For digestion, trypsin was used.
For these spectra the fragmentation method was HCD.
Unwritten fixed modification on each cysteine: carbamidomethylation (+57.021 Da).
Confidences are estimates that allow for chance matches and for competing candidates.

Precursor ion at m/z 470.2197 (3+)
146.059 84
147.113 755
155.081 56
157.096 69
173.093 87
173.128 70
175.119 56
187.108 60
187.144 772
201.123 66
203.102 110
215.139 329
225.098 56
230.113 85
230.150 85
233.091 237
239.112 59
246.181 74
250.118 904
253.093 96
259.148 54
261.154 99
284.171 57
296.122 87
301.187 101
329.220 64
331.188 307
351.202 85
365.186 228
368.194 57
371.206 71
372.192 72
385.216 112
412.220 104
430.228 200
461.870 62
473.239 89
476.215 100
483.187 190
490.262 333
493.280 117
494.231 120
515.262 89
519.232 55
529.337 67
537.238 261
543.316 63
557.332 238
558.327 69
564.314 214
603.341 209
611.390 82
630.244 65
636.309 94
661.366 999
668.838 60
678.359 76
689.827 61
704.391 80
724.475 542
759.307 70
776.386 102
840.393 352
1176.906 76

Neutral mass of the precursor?
1407.637 Da, which is the difference m/z − 1.00728 multiplied by 3.

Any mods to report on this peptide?
Affirmative: oxidation on M11.

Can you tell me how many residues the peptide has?
12 amino acid residues.

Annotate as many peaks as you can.
147.113 y1 | 203.102 a2 | 230.150 y2-CH4SO | 233.091 b4-H2O++ | 301.187 y3-CH4SO | 365.186 y3 | 430.228 y4-CH4SO | 476.215 y4-H2O | 483.187 b4 | 494.231 y4 | 543.316 y5-CH4SO | 630.244 b5 | 678.359 y6

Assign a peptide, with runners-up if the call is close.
{"TEDHFTALEAM[Oxidation]K": "high"}

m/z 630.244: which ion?
m/z 630.244 is due to b5, that is, the first 5 residues (TEDHF), charge 1+.

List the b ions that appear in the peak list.
b4 and b5.

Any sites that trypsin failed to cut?
None were missed.

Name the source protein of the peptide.
3-hxdroxyacyl-CoA dehydrogenase (Bd2691, Q6MJS7, Bdellovibrio bacteriovorus), residues 250 to 261.